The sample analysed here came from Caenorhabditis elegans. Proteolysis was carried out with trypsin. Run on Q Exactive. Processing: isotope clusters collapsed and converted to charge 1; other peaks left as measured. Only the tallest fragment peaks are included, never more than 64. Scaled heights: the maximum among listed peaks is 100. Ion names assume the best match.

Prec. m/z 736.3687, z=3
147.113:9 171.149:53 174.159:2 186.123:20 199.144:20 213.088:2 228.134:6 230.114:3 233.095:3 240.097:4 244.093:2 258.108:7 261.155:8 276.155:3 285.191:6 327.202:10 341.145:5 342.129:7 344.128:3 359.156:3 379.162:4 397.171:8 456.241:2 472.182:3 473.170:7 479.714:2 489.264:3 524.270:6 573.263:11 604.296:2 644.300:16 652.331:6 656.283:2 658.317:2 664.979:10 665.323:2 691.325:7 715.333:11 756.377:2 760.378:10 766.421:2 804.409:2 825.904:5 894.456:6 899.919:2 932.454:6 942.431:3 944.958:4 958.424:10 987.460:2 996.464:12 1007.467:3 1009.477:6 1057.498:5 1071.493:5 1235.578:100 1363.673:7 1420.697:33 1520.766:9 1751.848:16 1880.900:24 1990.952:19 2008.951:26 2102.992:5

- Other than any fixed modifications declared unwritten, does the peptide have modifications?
  No.

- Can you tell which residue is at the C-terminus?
  That is lysine (K).

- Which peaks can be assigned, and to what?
  147.113 [y(1)], 276.155 [y(2)], 524.270 [y(4)], 652.331 [y(5)], 894.456 [y(7)], 1009.477 [y(8)], 1235.578 [y(10)], 1363.673 [y(11)], 1420.697 [y(12)], 760.378 [y(13)++], 825.904 [y(14)++], 1751.848 [y(15)], 1880.900 [y(16)], 2008.951 [y(17)], 199.144 [b(2)], 327.202 [b(3)], 456.241 [b(4)], 1990.952 [y(17)-H2O], 996.464 [y(17)-NH3++], 171.149 [a(2)], 186.123 [internal GK], 228.134 [internal VQ], 230.114 [internal QT], 233.095 [internal TM], 240.097 [internal QE-H2O], 258.108 [internal QE], 285.191 [internal VGK], 341.145 [internal QET-H2O], 342.129 [internal PED], 359.156 [internal QET]

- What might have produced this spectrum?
  VVQETMVGKPEDEIQTFEK [99%]

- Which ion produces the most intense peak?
  The ion y(10) accounts for m/z 1235.578: the last 10 residues (PEDEIQTFEK), charge 1+.